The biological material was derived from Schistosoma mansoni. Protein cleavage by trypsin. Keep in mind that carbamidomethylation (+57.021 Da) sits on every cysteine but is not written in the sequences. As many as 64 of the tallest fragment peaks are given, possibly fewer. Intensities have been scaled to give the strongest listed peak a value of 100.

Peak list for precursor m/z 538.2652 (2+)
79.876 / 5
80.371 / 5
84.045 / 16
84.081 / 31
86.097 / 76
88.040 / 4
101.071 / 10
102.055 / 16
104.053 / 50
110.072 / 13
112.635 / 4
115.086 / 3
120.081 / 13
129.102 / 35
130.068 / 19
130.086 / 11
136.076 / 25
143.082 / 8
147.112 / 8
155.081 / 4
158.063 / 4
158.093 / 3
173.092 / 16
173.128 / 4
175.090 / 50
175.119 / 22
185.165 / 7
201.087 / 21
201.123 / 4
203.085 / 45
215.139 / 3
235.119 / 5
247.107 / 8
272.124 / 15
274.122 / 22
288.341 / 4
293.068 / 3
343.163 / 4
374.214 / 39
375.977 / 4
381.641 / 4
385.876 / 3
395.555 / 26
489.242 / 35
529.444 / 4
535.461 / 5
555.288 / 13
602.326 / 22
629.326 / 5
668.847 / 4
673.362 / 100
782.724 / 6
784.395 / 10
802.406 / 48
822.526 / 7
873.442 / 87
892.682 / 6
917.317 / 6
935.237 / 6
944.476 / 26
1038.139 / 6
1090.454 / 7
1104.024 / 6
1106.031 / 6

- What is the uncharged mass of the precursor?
  1074.516 Da; that is (m/z − 1.00728) times 2.

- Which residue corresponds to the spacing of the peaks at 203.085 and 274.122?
  gap=71.037; residue=alanine (A); residue mass=71.037

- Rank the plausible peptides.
  MAAEALDAQR
Reliability: 99%

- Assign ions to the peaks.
  175.119 (y1); 374.214 (y3); 489.242 (y4); 602.326 (y5); 673.362 (y6); 802.406 (y7); 873.442 (y8); 944.476 (y9); 203.085 (b2); 274.122 (b3); 158.093 (y1-NH3); 784.395 (y7-H2O); 175.090 (a2); 115.086 (AA-CO internal); 143.082 (AA internal); 173.092 (AE-CO internal); 201.087 (AE internal); 272.124 (AAE internal); 343.163 (AAEA internal); 84.045 (immonium E-H2O); 86.097 (immonium L/I); 88.040 (immonium D); 101.071 (immonium Q); 102.055 (immonium E); 104.053 (immonium M)

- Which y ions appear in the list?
  y1, y3, y4, y5, y6, y7, y8 and y9.

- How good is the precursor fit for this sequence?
  Taking 538.2637 as the calculated m/z, the error equals +2.8 ppm.

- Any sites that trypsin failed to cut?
  It has none.